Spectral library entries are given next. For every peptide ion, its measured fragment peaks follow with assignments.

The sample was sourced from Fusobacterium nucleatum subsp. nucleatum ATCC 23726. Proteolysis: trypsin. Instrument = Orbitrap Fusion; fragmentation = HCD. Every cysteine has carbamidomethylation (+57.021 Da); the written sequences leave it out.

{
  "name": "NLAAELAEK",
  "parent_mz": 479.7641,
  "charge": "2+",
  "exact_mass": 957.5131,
  "mz_values": [101.071,102.055,104.053,120.081,129.102,130.086,136.076,141.102,143.082,147.113,155.118,157.134,172.116,173.450,175.119,183.113,185.129,187.072,187.144,192.102,200.140,201.087,201.124,211.108,215.140,217.137,228.135,230.078,237.124,240.135,243.134,258.145,261.156,265.119,266.150,272.125,276.156,294.182,298.141,299.172,305.162,314.172,322.188,343.162,347.193,357.214,374.215,374.241,385.209,388.256,411.225,437.216,456.246,460.277,489.268,491.266,546.264,568.257,589.321,604.351,660.358,679.288,696.315,731.396],
  "intensity_values": [13,10,7,31,40,13,31,9,12,31,24,33,9,6,19,30,14,6,16,7,100,13,11,10,9,22,22,7,77,14,7,20,14,13,6,27,14,11,6,7,7,16,67,17,25,9,8,7,17,6,6,7,10,19,6,7,11,10,10,7,20,12,27,40],
  "ann": ["","Imm-E","","","y1-18","y1-17","","","","y1","","","","","","","","","","","a2","","","b2-17","","","b2","","","","","y2-18","","","","internal AAE","y2","","","b3","","internal AEL","","","y3","","","","internal LAAE","","","","","y4","","","","","y5","","y6","","","y7"]
}
ID confidence: 99%

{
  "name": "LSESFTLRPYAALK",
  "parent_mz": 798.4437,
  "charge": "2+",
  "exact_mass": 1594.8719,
  "mz_values": [136.076,145.097,147.113,173.092,173.128,173.449,173.459,183.113,189.087,199.071,201.124,217.082,235.108,238.119,242.187,249.160,256.129,260.197,262.140,275.208,277.118,278.115,300.135,304.114,312.156,327.167,331.235,332.162,346.141,388.293,400.162,403.162,403.199,406.161,503.320,505.227,662.389,668.289,689.383,698.387,741.903,802.467,818.490,916.557,927.376,931.573,934.503,1007.534,1032.622,1073.447,1074.443,1136.573,1179.686,1223.611,1237.658,1249.685,1265.657,1266.717,1308.696,1336.688,1395.761,1421.780,1449.775,1482.795],
  "intensity_values": [28,14,100,23,33,22,15,23,14,24,44,23,13,14,18,16,34,49,23,14,17,12,13,14,37,13,14,14,19,29,19,24,16,13,26,19,22,14,18,15,25,19,23,13,14,19,25,13,53,14,30,16,38,17,31,19,25,47,59,72,18,50,31,20],
  "ann": ["Imm-Y","","y1","","a2","","","b2-18","internal SE-28","internal SE-18","b2","internal SE","internal SF","","y2-18","","","y2","","","","","","internal SES","b3-18","","y3","internal PYA","","","","","internal PYAA","","","","y6","","y12-18(2+)","y12(2+)","y13(2+)","","y7","","","y8","b8","","y9","","","","y10","","a11","y11-17","b11","y11","a12","b12","y12","a13","b13","y13"]
}
ID confidence: 99%

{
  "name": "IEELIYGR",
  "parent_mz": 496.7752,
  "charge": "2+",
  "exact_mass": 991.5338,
  "mz_values": [102.055,104.053,110.097,112.087,120.081,129.102,130.086,136.076,143.118,147.113,155.118,158.093,171.113,171.149,173.129,175.119,199.145,199.181,201.087,203.122,215.114,215.139,217.137,227.176,229.130,231.117,232.141,242.150,243.135,258.145,259.093,270.182,276.156,277.119,284.136,348.156,359.241,371.193,372.178,378.178,395.205,414.247,423.225,508.289,529.278,572.809,616.343,621.374,623.305,629.351,635.284,642.359,694.871,722.368,731.371,732.402,750.416,766.324,773.399,786.377,793.411,844.454,879.459,899.460],
  "intensity_values": [11,13,9,9,18,19,9,20,16,20,100,18,17,78,9,65,31,17,15,76,11,72,18,9,9,18,15,9,56,11,11,10,10,10,12,12,18,16,19,23,38,12,24,40,15,45,70,43,21,65,11,22,25,11,27,10,83,16,9,10,31,15,44,16],
  "ann": ["Imm-E","","","Imm-R-17","","","","Imm-Y","","","","y1-17","","","","y1","","","","","y2-17","a2","","","","","y2","","b2","","","","","","","","","","b3","y3-17","y3","","","y4","","","","y5","","","","","","","","y6-18","y6","","","","","","y7",""]
}
ID confidence: 99%

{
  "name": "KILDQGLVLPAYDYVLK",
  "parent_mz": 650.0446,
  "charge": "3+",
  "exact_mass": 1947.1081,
  "mz_values": [169.097,171.076,183.149,185.165,187.144,188.103,193.097,197.165,199.180,201.123,216.098,227.175,242.186,244.093,251.103,260.197,279.098,299.172,301.115,328.192,332.161,350.135,359.266,378.167,386.204,401.183,414.199,429.177,442.161,444.318,447.188,470.298,484.759,513.268,522.329,527.283,541.230,582.257,598.359,610.252,626.352,637.360,655.378,681.325,709.320,740.468,742.483,745.426,751.440,754.446,768.463,800.420,822.405,839.536,849.521,850.509,867.531,871.457,968.510,970.598,980.612,1081.594,1083.679,1096.604],
  "intensity_values": [28,7,11,8,7,12,8,7,17,14,14,7,7,9,14,27,19,12,14,7,20,12,10,13,8,9,29,7,21,8,66,11,32,11,22,24,8,33,7,47,15,18,45,19,37,19,11,13,9,8,73,34,14,19,9,11,73,35,100,10,12,12,10,12],
  "ann": ["internal PA","","","","","","","","internal IL-28","","","internal IL","b2","internal DQ","internal YD-28","y2","internal YD","internal QGL","internal DQG","b6(2+)","internal PAY","internal AYD","y3","internal DYV","","","internal LDQG","","internal YDY","","internal PAYD","b4","y8(2+)","","y4","","internal YDYV","","b5","internal PAYDY","","y5","b6","","internal PAYDYV","a7","","","b7-17","","b7","y6","","a8","b8-18","b8-17","b8","y7","y8","","b9","y9","",""]
}
ID confidence: 99%

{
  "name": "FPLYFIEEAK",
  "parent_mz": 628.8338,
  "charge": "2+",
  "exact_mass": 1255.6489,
  "mz_values": [120.081,129.102,130.086,136.076,143.082,147.113,149.169,149.179,157.134,175.119,183.150,185.129,200.140,201.124,211.145,215.140,217.134,218.150,226.119,226.156,233.165,243.134,244.093,244.166,245.129,247.075,249.160,259.093,261.091,261.160,277.119,277.155,283.145,299.136,311.140,329.183,330.130,332.128,340.203,347.193,356.230,358.213,372.178,374.209,390.203,424.224,443.215,458.226,476.236,493.282,519.246,521.277,553.268,555.299,589.321,634.359,682.311,736.390,745.427,753.348,763.403,899.453,1012.537,1109.590],
  "intensity_values": [97,37,16,32,6,32,6,5,27,8,100,20,11,11,64,5,59,41,6,5,16,14,20,23,48,5,14,10,6,13,7,22,15,6,29,29,10,6,7,24,5,16,15,29,15,28,5,17,44,17,12,23,13,8,35,6,7,56,6,5,5,92,46,6],
  "ann": ["Imm-F","y1-18","y1-17","Imm-Y","","y1","","","","","internal PL-28","","y2-18","y2-17","internal PL","internal IE-28","a2","y2","","","internal FI-28","internal IE","","","b2","","internal LY-28","internal EE","","internal FI","","internal LY","internal YF-28","","internal YF","y3-18","internal EEA","","b3-18","y3","","b3","internal IEE","internal PLY","internal FIE","internal LYF","internal IEEA","y4-18","y4","a4","internal FIEE","b4","internal YFIE","y9(2+)","y5","internal PLYFI","","y6","","","internal PLYFIE","y7","y8","y9"]
}
ID confidence: 99%

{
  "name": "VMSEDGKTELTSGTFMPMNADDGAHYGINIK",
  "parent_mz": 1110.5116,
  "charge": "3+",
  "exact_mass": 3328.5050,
  "mz_values": [173.456,175.119,200.140,201.106,203.122,218.150,228.098,228.135,229.101,231.117,260.198,285.156,318.149,332.109,343.144,374.241,414.182,448.221,517.227,529.209,544.347,644.236,694.337,701.328,707.411,709.830,747.331,804.925,808.383,844.469,848.382,860.404,881.361,909.355,961.447,972.528,977.427,1072.418,1087.552,1090.510,1092.552,1129.450,1136.570,1188.539,1191.558,1193.562,1202.583,1206.555,1242.531,1273.620,1292.630,1335.610,1356.568,1380.695,1387.663,1391.690,1418.656,1436.661,1458.783,1469.649,1518.706,1598.739,1615.756,1873.906],
  "intensity_values": [12,8,11,18,58,13,12,10,15,30,13,10,8,9,22,19,10,8,8,11,27,8,10,7,34,14,13,100,32,34,10,10,8,18,7,34,13,12,20,18,29,9,7,17,13,15,22,8,13,20,16,7,10,8,19,18,14,10,8,8,10,15,60,14],
  "ann": ["","","internal IN-28","internal MP-28","a2","","","internal IN","internal MP","b2","y2","internal GIN","b3","internal SED","internal PMN","y3","internal PMNA","internal YGIN","","internal PMNAD","y5","internal PMNADD","y13(2+)","","y6","b14-18(2+)","b7","","y15(2+)","y7","b8","","","","","y9","b9","","y10","b10","","","","","b11","","y11","","","y12","","b13","","","y13","","b14-18","b14","","b28-18(2+)","y14","y15-17","y15",""]
}
ID confidence: 99%